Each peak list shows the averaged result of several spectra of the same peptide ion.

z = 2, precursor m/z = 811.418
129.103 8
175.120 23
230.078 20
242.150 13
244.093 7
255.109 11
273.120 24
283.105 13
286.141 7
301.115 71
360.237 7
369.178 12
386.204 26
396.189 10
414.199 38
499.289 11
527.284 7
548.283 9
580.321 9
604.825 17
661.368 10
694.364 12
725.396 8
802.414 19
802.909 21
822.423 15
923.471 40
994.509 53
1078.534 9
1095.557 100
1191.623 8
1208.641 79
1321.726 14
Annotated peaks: 1095.557 -> y10; 1208.641 -> y11; 301.115 -> b4; 994.509 -> y9; 923.471 -> y8; 414.199 -> b5; 386.204 -> a5; 273.120 -> a4; 175.120 -> y1; 802.909 -> prec-NH3 2+; 230.078 -> b3; 802.414 -> prec-H2O 2+; 604.825 -> y11 2+; 822.423 -> y7; 1321.726 -> y12; 242.150 -> internal-GAI; 283.105 -> b4-H2O; 694.364 -> y6; 499.289 -> a6; 661.368 -> y12 2+; 396.189 -> b5-H2O; 1078.534 -> y10-NH3; 580.321 -> y5; 548.283 -> y10 2+; 725.396 -> y14 2+; 1191.623 -> y11-NH3; 527.284 -> b6; 244.093 -> internal-DGA; 360.237 -> y3
ID: GDGAILTATQNGYGKR 99%
Modified residues: none | Molecular formula: C68H112N22O24 | Theoretical neutral mass: 1620.8220 Da | Bond coverage: 12 of 15

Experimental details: This sample is of Escherichia coli origin. Ions fragmented via HCD.